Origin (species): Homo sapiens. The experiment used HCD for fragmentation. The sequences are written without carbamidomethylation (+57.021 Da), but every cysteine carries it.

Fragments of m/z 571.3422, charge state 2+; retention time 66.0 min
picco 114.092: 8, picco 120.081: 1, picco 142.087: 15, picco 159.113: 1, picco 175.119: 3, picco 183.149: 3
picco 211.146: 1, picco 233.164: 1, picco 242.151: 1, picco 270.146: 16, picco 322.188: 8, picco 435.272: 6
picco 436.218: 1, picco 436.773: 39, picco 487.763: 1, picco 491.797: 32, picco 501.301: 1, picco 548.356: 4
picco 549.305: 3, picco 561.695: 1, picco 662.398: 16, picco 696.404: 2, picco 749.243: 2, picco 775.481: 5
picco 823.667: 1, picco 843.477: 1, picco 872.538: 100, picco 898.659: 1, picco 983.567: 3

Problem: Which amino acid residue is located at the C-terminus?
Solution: Arginine [R].

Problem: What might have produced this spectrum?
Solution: (ac)-VQPINLIFR (confidence 99%)

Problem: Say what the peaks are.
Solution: a1 114.092; imm F 120.081; b1 142.087; y1 175.119; internal-PI-CO 183.149; internal-PI 211.146; a2 242.151; b2 270.146; y2 322.188; y3 435.272; y7 2+ 436.773; y4 548.356; y5 662.398; y6 775.481; y7 872.538; y8-NH3 983.567

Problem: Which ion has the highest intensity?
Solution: The signal at m/z 872.538 corresponds to y7, namely the last 7 residues (PINLIFR), charge 1+.

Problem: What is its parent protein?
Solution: Small nuclear ribonucleoprotein E (SNRPE, P62304), residues 15 to 23.

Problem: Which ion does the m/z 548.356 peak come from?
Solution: The peak at m/z 548.356 is assigned to y4, which represents the last 4 residues (LIFR), charge 1+.